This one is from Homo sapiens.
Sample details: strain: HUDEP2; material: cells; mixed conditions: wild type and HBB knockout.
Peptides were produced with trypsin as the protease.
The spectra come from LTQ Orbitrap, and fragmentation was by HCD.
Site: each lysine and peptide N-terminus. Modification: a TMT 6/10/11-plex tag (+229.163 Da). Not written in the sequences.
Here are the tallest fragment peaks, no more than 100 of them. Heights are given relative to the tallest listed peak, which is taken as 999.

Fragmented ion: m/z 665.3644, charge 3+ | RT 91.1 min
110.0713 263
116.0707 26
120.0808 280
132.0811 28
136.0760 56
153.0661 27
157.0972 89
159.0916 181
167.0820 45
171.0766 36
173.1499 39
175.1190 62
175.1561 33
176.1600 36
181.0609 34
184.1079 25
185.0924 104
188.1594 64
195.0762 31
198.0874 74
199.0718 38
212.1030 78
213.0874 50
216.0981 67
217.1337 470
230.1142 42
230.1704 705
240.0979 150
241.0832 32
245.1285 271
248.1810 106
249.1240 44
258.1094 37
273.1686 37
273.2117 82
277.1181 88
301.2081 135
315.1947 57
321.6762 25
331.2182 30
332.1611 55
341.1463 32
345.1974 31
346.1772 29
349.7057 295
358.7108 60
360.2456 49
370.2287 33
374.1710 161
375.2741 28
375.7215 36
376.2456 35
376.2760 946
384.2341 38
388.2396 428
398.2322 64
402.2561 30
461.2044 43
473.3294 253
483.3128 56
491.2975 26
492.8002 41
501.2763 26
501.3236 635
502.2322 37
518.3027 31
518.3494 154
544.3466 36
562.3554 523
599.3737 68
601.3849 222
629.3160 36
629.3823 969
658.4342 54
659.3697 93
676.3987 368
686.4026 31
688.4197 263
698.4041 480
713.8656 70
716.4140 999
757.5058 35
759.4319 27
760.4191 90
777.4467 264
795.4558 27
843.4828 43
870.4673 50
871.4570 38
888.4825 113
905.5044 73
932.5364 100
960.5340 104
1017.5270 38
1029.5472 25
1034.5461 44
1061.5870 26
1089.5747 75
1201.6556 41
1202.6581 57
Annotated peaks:
376.2760	y1
562.3554	y2
676.3987	y3
777.4467	y4
905.5044	y5
1034.5461	y6
301.2081	b1
388.2396	b2
501.3236	b3
629.3823	b4
716.4140	b5
960.5340	b7
1089.5747	b8
544.3466	y2-H2O
273.1686	y2-NH3^2
759.4319	y4-H2O
760.4191	y4-NH3
888.4825	y5-NH3
1017.5270	y6-NH3
370.2287	b2-H2O
483.3128	b3-H2O
698.4041	b5-H2O
795.4558	b6-H2O
273.2117	a1
360.2456	a2
473.3294	a3
601.3849	a4
688.4197	a5
932.5364	a7
1061.5870	a8
157.0972	internal SP-CO
167.0820	internal SP-H2O
185.0924	internal SP
198.0874	internal QS-H2O
212.1030	internal QT-H2O
216.0981	internal QS
217.1337	internal PF-CO
230.1142	internal QT
240.0979	internal EQ-H2O
245.1285	internal PF
249.1240	internal FE-CO
258.1094	internal EQ
277.1181	internal FE
332.1611	internal SPF
374.1710	internal PFE
461.2044	internal SPFE
502.2322	internal PFEQ
120.0808	imm(F)
159.0916	imm(W)
230.1704	tag ion
Candidate: ASLQSPFEQTNWK (confidence 0.99)
PTMs: only the fixed ones | Calculated monoisotopic mass: 1993.0675 Da | Precursor mass error: +2.0 ppm | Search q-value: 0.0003 | Protein's organism: Homo sapiens | Measured neutral mass: 1993.071 Da | Order not fixed by the main ion series: P6-F7